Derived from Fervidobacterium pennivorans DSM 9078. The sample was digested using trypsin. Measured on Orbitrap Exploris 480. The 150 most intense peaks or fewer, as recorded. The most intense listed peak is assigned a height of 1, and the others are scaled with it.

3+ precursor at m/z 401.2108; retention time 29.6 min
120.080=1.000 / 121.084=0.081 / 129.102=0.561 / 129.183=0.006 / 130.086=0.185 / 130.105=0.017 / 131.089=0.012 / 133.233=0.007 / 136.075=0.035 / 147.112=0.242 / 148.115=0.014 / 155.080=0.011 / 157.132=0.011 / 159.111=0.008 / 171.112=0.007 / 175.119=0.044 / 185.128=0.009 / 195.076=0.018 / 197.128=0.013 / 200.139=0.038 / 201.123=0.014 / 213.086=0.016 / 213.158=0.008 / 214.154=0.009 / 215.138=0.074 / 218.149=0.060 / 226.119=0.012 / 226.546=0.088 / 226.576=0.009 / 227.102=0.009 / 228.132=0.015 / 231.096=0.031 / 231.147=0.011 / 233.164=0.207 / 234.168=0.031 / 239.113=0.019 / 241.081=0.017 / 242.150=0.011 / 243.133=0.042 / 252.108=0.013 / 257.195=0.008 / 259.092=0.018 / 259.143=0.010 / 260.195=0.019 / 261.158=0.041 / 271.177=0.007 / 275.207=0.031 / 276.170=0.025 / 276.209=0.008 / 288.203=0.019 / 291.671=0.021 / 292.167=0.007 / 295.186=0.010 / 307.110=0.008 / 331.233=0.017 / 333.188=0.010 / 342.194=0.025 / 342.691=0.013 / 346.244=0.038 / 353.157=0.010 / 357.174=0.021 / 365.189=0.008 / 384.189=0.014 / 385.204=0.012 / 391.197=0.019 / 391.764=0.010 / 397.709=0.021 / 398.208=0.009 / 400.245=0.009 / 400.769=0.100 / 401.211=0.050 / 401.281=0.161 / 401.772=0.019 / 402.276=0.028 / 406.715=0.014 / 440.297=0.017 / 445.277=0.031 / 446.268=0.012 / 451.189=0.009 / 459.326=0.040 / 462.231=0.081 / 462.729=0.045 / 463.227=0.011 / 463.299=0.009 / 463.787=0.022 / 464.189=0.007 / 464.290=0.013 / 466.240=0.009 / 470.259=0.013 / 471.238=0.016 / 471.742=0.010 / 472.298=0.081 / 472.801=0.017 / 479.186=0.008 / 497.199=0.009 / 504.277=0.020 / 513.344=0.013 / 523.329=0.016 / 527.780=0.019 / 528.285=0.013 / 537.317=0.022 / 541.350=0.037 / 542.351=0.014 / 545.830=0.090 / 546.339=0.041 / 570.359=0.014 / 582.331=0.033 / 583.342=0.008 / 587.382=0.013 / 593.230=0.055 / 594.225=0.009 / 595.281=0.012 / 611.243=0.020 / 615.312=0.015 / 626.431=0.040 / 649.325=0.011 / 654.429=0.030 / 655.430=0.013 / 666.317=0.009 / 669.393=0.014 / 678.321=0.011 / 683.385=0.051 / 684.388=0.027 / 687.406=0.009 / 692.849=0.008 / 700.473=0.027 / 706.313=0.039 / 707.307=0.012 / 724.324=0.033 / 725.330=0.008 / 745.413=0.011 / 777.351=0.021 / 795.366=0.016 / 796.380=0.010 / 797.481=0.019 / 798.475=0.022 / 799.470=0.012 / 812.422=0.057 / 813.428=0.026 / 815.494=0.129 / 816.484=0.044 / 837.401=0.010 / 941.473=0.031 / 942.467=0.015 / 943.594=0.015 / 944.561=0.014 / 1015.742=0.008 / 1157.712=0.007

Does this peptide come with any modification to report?
The answer is no.

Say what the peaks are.
147.11: y1+
218.15: y2+
331.23: y3+
445.28: y4+
582.33: y5+
291.67: y5++
683.39: y6+
342.19: y6++
812.42: y7+
406.72: y7++
941.47: y8+
471.24: y8++
527.78: y9++
261.16: b2+
129.10: y1-H2O+
130.09: y1-NH3+
200.14: y2-H2O+
201.12: y2-NH3+
333.19: y6-H2O++
397.71: y7-H2O++
462.23: y8-H2O++
233.16: a2+
401.21: precursor+++
157.13: internal LA-CO
185.13: internal LA
213.09: internal ET-H2O
215.14: internal LE-CO
228.13: internal NL
231.10: internal ET
239.11: internal TH
241.08: internal EE-H2O
243.13: internal LE
252.11: internal HN
259.09: internal EE
353.16: internal THN
365.19: internal HNL
466.24: internal THNL
497.20: internal EETH
120.08: Imm-F
121.08: Imm-F isotope
130.11: y1-H2O+ isotope
131.09: y1-NH3+ isotope
148.12: y1+ isotope
234.17: a2+ isotope
398.21: y7-H2O++ isotope
462.73: y8-H2O++ isotope
463.23: y8-H2O++ 2nd isotope
471.74: y8++ isotope
528.29: y9++ isotope
684.39: y6+ isotope
813.43: y7+ isotope

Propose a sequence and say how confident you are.
FLEETHNLAK (confidence 0.99)
Likely also present: IFKDLQLAKK, charge 3, m/z 401.92; its peaks: y2+ 275.21, y3+ 346.24, y4+ 459.33, b4+ 504.28, y5+ 587.38, y6+ 700.47, y7+ 815.49, y8+ 943.59